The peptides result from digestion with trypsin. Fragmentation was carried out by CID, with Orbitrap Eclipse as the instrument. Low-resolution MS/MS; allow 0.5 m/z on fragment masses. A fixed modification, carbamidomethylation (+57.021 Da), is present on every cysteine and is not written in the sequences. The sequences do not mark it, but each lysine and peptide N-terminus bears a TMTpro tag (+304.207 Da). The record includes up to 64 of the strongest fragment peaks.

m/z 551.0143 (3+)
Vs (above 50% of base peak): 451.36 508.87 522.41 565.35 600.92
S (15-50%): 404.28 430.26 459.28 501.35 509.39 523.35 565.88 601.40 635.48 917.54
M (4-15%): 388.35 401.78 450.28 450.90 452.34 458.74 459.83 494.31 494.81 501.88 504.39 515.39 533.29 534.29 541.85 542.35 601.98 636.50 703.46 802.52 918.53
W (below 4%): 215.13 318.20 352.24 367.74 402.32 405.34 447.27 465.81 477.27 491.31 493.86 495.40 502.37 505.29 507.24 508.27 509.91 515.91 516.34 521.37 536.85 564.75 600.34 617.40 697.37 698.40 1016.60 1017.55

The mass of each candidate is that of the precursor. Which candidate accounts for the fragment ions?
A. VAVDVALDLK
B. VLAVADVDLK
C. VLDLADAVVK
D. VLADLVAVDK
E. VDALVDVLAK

E.

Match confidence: very strong, 99%
Assigned peaks:
401.78  b5^2+
404.28  b1
405.34  b1 iso1
450.28  b6-H2O^2+
451.36  y1
452.34  y1 iso1
459.28  b6^2+
465.81  y6-H2O^2+
501.35  b2-H2O
504.39  y2-H2O
505.29  y2-H2O iso1
508.87  b7^2+
522.41  y2
523.35  y2 iso1
565.35  b8^2+
600.92  b9^2+
617.40  y3-H2O
635.48  y3
636.50  y3 iso1
703.46  b4
802.52  b5
917.54  b6
918.53  b6 iso1
1016.60  b7
1017.55  b7 iso1